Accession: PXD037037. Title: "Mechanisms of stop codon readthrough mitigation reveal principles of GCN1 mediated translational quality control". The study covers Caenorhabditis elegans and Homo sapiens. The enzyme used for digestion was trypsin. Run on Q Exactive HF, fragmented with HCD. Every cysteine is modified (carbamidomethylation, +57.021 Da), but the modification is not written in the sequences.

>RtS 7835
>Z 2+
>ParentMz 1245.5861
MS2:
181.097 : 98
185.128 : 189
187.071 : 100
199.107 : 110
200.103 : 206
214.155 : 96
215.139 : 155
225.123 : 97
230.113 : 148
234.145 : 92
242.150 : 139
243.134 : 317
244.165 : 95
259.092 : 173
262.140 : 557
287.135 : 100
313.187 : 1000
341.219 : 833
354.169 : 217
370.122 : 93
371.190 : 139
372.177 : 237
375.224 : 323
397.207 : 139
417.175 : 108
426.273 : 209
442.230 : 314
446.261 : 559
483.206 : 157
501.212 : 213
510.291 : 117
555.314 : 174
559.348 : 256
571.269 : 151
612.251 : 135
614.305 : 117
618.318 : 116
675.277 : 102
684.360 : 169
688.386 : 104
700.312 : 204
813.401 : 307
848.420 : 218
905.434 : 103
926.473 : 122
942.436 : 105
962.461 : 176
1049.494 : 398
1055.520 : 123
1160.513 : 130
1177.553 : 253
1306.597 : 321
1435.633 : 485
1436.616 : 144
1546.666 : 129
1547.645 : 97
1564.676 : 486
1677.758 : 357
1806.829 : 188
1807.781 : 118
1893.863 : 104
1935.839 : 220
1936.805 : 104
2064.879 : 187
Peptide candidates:
#1 IAQLEEELEEEQSNCELAIDK	99%
Share of listed intensity explained: 72%
Protein: Myosin-11 (nmy-1, Q20641)
Protein's organism: Caenorhabditis elegans
Measured neutral mass: 2489.158 Da
Order not shown by the fragments: I1-A2, D20-K21
Peak identities: 313.19 b3, 446.26 y4, 262.14 y2, 1564.68 y13, 1435.63 y12, 1049.49 y9, 1677.76 y14, 375.22 y3, 1306.60 y11, 243.13 internal LE, 442.23 internal AQLE, 813.40 b7, 559.35 y5, 1177.55 y10, 372.18 internal LEE, 1935.84 y16, 848.42 y7, 354.17 internal LEE-H2O, 426.27 b4, 200.10 internal AQ, 185.13 b2, 1806.83 y15, 2064.88 y17, 962.46 y8, 555.31 b5, 259.09 internal EE, 684.36 b6, 215.14 internal LE-CO, 242.15 internal QL, 371.19 internal QLE, 1160.51 y10-NH3, 1546.67 y13-H2O, 1055.52 b9, 926.47 b8, 688.39 y6, 1547.65 y13-NH3, 225.12 internal LE-H2O, 214.16 internal QL-CO